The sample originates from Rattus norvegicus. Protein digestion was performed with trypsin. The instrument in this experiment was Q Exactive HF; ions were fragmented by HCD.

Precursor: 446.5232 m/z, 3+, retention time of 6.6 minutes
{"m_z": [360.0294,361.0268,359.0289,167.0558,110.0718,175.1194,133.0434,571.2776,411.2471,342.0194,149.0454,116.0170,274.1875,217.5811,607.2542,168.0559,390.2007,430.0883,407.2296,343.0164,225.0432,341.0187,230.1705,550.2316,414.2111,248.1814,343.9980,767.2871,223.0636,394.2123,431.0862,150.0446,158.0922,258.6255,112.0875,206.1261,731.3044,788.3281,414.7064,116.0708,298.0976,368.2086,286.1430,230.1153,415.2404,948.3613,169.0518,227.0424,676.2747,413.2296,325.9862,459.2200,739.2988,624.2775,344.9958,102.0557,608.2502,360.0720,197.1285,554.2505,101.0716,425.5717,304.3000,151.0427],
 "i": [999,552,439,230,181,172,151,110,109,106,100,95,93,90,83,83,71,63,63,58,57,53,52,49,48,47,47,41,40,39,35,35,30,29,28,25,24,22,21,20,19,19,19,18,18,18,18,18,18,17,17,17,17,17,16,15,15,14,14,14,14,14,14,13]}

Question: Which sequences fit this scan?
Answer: [TMT6plex]-C[Carbamidomethyl]C[Carbamidomethyl]GC[Carbamidomethyl]C[Carbamidomethyl]HVR (near certain)

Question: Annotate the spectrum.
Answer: y1 at 175.1194, y2 at 274.1875, y3 at 411.2471, y3++ at 206.1261, y4 at 571.2776, y4++ at 286.1430, y5 at 731.3044, y6 at 788.3281, y7 at 948.3613, b1 at 390.2007, b2 at 550.2316, b3 at 607.2542, b4 at 767.2871, y1-NH3 at 158.0922, y4-NH3 at 554.2505, H immonium at 110.0718, R-NH3 immonium at 112.0875, C(cam) immonium at 133.0434, cleaved tag at 230.1705

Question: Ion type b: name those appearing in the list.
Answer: b1, b2, b3 and b4.